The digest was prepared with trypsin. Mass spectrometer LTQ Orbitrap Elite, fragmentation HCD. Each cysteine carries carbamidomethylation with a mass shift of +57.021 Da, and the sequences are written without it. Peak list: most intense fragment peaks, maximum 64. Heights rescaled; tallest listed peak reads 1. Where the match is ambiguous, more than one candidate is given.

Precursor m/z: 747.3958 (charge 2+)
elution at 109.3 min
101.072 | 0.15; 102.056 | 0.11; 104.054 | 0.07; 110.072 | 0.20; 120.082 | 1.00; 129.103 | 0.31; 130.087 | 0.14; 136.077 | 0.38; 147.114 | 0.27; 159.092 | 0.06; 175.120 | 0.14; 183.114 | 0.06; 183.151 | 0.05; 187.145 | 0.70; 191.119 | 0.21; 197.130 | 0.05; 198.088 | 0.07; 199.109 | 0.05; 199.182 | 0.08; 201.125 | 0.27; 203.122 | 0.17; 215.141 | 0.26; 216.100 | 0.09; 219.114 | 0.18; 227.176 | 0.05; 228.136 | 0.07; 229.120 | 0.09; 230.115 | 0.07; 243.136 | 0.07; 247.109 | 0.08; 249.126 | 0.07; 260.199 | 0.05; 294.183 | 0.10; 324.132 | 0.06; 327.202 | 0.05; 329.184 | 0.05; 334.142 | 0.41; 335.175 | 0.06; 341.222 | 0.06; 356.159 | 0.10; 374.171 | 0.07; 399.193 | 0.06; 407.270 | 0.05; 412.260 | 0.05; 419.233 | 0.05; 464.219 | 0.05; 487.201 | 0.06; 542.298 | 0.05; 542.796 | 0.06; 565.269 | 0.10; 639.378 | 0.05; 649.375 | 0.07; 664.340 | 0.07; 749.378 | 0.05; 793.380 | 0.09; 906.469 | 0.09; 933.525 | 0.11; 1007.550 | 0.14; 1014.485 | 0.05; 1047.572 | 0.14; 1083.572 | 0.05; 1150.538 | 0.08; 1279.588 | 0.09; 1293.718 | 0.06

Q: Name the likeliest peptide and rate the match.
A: FADINGQVNQLFK 99%

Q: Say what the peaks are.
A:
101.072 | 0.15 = Q immonium; 102.056 | 0.11 = n/a; 104.054 | 0.07 = n/a; 110.072 | 0.20 = n/a; 120.082 | 1.00 = F immonium; 129.103 | 0.31 = y1-18; 130.087 | 0.14 = y1-17; 136.077 | 0.38 = n/a; 147.114 | 0.27 = y1; 159.092 | 0.06 = n/a; 175.120 | 0.14 = n/a; 183.114 | 0.06 = n/a; 183.151 | 0.05 = n/a; 187.145 | 0.70 = n/a; 191.119 | 0.21 = a2; 197.130 | 0.05 = n/a; 198.088 | 0.07 = n/a; 199.109 | 0.05 = n/a; 199.182 | 0.08 = n/a; 201.125 | 0.27 = n/a; 203.122 | 0.17 = n/a; 215.141 | 0.26 = n/a; 216.100 | 0.09 = n/a; 219.114 | 0.18 = b2; 227.176 | 0.05 = n/a; 228.136 | 0.07 = n/a; 229.120 | 0.09 = n/a; 230.115 | 0.07 = n/a; 243.136 | 0.07 = n/a; 247.109 | 0.08 = n/a; 249.126 | 0.07 = n/a; 260.199 | 0.05 = n/a; 294.183 | 0.10 = y2; 324.132 | 0.06 = n/a; 327.202 | 0.05 = n/a; 329.184 | 0.05 = n/a; 334.142 | 0.41 = b3; 335.175 | 0.06 = n/a; 341.222 | 0.06 = n/a; 356.159 | 0.10 = n/a; 374.171 | 0.07 = n/a; 399.193 | 0.06 = n/a; 407.270 | 0.05 = y3; 412.260 | 0.05 = n/a; 419.233 | 0.05 = n/a; 464.219 | 0.05 = n/a; 487.201 | 0.06 = n/a; 542.298 | 0.05 = n/a; 542.796 | 0.06 = n/a; 565.269 | 0.10 = n/a; 639.378 | 0.05 = n/a; 649.375 | 0.07 = y5; 664.340 | 0.07 = n/a; 749.378 | 0.05 = n/a; 793.380 | 0.09 = n/a; 906.469 | 0.09 = n/a; 933.525 | 0.11 = y8; 1007.550 | 0.14 = n/a; 1014.485 | 0.05 = n/a; 1047.572 | 0.14 = y9; 1083.572 | 0.05 = n/a; 1150.538 | 0.08 = n/a; 1279.588 | 0.09 = n/a; 1293.718 | 0.06 = n/a

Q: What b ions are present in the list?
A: b2 and b3.

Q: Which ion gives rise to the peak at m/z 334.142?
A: Identity of m/z 334.142: b3 - the first 3 residues (FAD), charge 1+.

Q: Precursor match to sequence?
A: From the calculated m/z, 747.3910, an error of +6.4 ppm follows.

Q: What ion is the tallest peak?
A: m/z 120.082 is due to F immonium, that is, the immonium ion of phenylalanine.